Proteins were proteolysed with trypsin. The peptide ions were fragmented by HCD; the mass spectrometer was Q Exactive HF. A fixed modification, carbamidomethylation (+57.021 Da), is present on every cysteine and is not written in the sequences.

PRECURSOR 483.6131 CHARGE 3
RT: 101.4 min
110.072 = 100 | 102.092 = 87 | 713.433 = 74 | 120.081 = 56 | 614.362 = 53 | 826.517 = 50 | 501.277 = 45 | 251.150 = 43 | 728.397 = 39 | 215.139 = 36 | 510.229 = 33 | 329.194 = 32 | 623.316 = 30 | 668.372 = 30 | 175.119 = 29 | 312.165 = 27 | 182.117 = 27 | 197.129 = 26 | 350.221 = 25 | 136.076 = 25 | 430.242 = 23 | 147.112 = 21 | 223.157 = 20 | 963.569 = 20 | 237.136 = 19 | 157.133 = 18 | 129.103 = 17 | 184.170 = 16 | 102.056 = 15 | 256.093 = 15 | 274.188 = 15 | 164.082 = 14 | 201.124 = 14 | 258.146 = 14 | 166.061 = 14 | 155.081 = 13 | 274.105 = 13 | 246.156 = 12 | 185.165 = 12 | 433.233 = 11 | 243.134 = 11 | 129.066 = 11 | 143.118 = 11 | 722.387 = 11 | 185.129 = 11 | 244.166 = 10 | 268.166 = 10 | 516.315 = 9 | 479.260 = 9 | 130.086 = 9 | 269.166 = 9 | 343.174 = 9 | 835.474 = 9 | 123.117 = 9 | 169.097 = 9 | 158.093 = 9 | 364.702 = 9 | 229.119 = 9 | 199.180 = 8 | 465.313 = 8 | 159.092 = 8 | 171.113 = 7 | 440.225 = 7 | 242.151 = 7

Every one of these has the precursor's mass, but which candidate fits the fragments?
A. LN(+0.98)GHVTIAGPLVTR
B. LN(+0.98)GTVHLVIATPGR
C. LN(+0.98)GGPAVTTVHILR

It is B, LN(+0.98)GTVHLVIATPGR.

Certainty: 99%
Peak annotations:
110.072  imm(H)
155.081  PG internal
157.133  IA-CO internal
158.093  y1-NH3+
175.119  y1+
185.129  IA internal
201.124  a2+
223.157  HL-CO internal
229.119  b2+
237.136  VH internal
251.150  HL internal
256.093  N(+0.98)GT-H2O internal
258.146  a3+
274.105  N(+0.98)GT internal
312.165  b6++
329.194  y3+
350.221  VHL internal
430.242  y4+
501.277  y5+
614.362  y6+
623.316  b6+
668.372  y13++
713.433  y7+
826.517  y8+
835.474  b8+
963.569  y9+